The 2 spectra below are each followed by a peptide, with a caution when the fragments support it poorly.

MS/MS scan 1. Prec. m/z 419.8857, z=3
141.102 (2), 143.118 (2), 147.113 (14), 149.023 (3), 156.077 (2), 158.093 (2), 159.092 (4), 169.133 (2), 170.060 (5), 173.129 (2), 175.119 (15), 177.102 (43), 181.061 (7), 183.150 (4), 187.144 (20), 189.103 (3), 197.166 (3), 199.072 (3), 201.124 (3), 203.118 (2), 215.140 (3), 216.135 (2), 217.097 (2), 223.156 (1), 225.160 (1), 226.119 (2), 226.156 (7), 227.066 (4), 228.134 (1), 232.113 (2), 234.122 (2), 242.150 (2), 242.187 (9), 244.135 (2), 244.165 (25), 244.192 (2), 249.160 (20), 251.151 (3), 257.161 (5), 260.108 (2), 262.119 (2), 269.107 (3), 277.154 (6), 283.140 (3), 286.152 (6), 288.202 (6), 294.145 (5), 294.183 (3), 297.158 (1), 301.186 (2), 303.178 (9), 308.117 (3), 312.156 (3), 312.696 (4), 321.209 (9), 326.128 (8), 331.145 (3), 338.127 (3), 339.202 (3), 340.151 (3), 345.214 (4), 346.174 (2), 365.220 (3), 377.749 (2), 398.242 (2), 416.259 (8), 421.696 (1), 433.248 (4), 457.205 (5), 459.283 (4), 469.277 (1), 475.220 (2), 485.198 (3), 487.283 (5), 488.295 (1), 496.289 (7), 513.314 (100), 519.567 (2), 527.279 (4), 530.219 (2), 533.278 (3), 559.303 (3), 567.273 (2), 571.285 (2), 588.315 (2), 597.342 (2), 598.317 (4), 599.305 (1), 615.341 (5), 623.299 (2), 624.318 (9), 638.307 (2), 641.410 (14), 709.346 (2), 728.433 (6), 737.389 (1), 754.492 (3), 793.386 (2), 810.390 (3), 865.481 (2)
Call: (cam)-FGMHLQAATPK (probable)
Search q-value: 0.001
Precursor neutral mass: 1256.635 Da
Explained peaks: 177.10 a1; 244.17 y2; 147.11 y1; 326.13 int GMH; 226.16 y2-H2O; 728.43 y7; 615.34 y6; 487.28 y5; 527.28 y10++; 598.32 y6-NH3; 433.25 y8++; 345.21 y3; 865.48 y8; 398.24 y4-H2O; 262.12 b2; 234.12 a2; 530.22 b4; 597.34 y6-H2O; 469.28 y5-H2O; 421.70 b7++

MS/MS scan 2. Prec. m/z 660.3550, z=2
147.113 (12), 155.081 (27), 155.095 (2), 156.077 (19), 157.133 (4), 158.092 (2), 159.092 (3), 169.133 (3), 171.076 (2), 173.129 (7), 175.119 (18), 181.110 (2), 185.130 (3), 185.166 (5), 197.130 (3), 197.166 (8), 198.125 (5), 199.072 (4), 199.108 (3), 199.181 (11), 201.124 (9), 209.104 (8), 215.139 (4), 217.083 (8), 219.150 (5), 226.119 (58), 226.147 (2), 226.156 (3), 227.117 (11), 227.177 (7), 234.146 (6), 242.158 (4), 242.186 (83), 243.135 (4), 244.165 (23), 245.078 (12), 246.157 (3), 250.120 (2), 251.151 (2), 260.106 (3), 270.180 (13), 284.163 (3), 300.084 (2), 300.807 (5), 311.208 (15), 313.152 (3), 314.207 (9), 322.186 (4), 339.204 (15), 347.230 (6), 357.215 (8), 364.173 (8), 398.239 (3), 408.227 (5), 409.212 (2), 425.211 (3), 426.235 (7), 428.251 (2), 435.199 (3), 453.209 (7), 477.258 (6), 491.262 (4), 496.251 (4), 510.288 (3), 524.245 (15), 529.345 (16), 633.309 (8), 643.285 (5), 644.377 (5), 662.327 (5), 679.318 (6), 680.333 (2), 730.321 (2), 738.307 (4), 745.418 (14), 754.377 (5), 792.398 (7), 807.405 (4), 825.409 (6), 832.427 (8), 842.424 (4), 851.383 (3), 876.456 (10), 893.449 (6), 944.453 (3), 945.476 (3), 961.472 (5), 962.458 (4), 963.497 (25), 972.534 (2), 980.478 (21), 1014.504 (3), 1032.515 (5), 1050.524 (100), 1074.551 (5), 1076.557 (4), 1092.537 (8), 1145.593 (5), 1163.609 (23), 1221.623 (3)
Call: (cam)-VLSSMTDAVLAR (favoured)
Precursor neutral mass: 1318.695 Da
Explained peaks: 1050.52 y10; 242.19 a2; 963.50 y9; 1163.61 y11; 175.12 y1; 529.35 y5; 339.20 b3-H2O; 745.42 y7; 270.18 b2; 876.46 y8; 201.12 int LS; 357.22 b3; 217.08 int TD; 426.24 b4-H2O; 173.13 int LS-CO; 1074.55 b10; 1145.59 b11; 644.38 y6; 1032.52 y10-H2O; 961.47 b9; 157.13 int LA-CO; 199.07 int TD-H2O; 185.13 int LA; 246.16 y2; 945.48 y9-H2O; 158.09 y1-NH3

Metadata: Source species: Rattus norvegicus. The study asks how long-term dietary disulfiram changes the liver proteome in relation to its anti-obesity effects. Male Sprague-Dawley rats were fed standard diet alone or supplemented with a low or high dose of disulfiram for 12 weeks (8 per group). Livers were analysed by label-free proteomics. Recorded for this sample: strain: Sprague-Dawley; material: liver; treatment: disulfiram; dose: 100 mg/kg body weight; medium: standard diet; time: 12 weeks. The protein sample was treated with trypsin for digestion. Setup: Q Exactive, HCD.